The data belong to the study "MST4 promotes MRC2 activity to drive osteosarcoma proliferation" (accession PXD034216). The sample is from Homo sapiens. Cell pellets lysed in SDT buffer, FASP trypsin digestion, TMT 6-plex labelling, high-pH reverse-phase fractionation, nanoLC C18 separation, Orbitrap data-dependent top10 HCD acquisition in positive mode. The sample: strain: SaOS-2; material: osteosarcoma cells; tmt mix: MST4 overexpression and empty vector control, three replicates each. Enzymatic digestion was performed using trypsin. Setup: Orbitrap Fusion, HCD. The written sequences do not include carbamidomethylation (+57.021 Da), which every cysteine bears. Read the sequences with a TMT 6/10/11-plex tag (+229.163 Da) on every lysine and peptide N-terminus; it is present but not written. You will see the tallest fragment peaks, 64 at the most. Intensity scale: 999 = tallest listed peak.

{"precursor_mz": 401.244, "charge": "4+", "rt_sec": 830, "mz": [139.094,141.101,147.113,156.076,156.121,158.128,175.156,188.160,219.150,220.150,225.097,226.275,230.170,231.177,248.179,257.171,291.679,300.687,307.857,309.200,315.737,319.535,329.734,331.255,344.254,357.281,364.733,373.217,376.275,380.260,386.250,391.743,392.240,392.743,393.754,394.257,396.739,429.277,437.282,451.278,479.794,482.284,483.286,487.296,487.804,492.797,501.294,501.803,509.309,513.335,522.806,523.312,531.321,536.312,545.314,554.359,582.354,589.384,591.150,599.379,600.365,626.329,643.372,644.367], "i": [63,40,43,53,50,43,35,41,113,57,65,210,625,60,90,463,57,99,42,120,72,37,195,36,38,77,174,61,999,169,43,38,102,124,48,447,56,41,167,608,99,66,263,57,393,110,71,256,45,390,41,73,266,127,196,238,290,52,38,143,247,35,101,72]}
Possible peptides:
1. AKENTSHK | 99%
Modifications: only the fixed ones | Molecular formula: C61[13C]12H123N16[15N]3O20 | Share of listed intensity explained: 55% | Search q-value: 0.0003 | Source protein: Structural maintenance of chromosomes protein 1A (SMC1A, Q14683) | Residues: 301-308 | Taxon: Homo sapiens | Precursor neutral mass: 1600.947 Da | Residues whose order the peaks leave open: A1-K2
Ion assignments:
mz,ion
225.097,int. SH
230.170,whole tag
257.171,y2 2+
291.679,y3-H2O 2+
300.687,y3 2+
329.734,b2 2+
376.275,y1
394.257,b3 2+
396.739,prec-H2O 4+
451.278,b4 2+
492.797,b5-H2O 2+
501.803,b5 2+
513.335,y2
536.312,b6-H2O 2+
545.314,b6 2+
582.354,y3-H2O
600.365,y3